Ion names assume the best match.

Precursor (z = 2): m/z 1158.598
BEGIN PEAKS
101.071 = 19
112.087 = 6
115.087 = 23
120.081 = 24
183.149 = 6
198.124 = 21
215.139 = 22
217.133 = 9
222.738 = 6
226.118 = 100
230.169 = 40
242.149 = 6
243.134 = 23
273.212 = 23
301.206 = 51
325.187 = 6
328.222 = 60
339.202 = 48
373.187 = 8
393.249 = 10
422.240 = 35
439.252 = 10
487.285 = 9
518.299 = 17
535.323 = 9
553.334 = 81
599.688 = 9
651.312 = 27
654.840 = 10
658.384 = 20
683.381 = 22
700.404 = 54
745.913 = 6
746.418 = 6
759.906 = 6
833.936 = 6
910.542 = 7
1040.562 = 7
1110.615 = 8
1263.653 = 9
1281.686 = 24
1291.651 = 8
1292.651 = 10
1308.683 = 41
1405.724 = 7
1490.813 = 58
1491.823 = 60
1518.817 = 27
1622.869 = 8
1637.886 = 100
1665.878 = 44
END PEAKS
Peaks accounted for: y5+ 651.312 | b1+ 301.206 | b2+ 487.285 | b4+ 700.404 | b7+ 1040.562 | b10+ 1308.683 | b10++ 654.840 | b11+ 1405.724 | b12+ 1518.817 | b12++ 759.906 | b13+ 1665.878 | y2-H3PO4+ 215.139 | y3-H3PO4+ 328.222 | y5-H3PO4+ 553.334 | y8-H3PO4+ 910.542 | b4-NH3+ 683.381 | b10-NH3+ 1291.651 | a1+ 273.212 | a12+ 1490.813 | a13+ 1637.886 | int. PQ-CO 198.124 | int. PQ 226.118 | int. QL 242.149 | int. NPI 325.187 | int. PQL 339.202 | int. FPQ 373.187 | Imm-Q 101.071 | Imm-R-NH3 112.087 | Imm-F 120.081 | intact tag 230.169 | b10-NH3+ isotope 1292.651 | a12+ isotope 1491.823
Ranked matches:
* (+229.16)-AWGRPWGPGNPIFPQLT(+79.97)L	0.99
Matched intensity: 81%
Cleavages seen: 8 of 17
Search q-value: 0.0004
Measured neutral mass: 2315.181 Da

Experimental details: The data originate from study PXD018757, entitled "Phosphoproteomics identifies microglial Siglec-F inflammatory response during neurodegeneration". Sample source (organism): Mus musculus. Experimental condition: method: TMT labelled, phosphopeptide enrichment, LC-MS/MS; extract: phosphotyrosine enrichment. Enzymatic digestion was performed using trypsin. Ion dissociation was performed by HCD.